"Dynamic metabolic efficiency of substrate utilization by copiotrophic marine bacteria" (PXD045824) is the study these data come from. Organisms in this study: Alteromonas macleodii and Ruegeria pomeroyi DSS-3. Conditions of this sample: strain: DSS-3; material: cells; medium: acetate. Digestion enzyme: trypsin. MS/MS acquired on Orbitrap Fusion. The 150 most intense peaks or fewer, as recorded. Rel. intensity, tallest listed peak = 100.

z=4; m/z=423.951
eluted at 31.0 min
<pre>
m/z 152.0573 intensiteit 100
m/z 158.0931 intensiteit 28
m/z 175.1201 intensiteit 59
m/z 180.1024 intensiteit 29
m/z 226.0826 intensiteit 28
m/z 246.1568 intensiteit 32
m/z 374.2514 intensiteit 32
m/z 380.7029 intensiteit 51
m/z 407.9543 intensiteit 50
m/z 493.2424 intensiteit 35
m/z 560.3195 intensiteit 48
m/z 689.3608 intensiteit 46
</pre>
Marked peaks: y1-NH3 (158.0931) | y1 (175.1201) | y2 (246.1568) | y3 (374.2514) | y7++ (380.7029) | p-CH4SO++++ (407.9543) | y9-H2O++ (493.2424) | y5 (560.3195) | y6 (689.3608)
First choice: M[+15.9949]VKDAEENAEADKAR
Probability: 90%
Other contenders: none
Modifications: oxidation on M1 | Monoisotopic mass: 1691.7785 Da | Bonds covered: 6 of 14 | Measured neutral mass: 1691.775 Da | Stretches of unproven order: M1-N8, A11-D12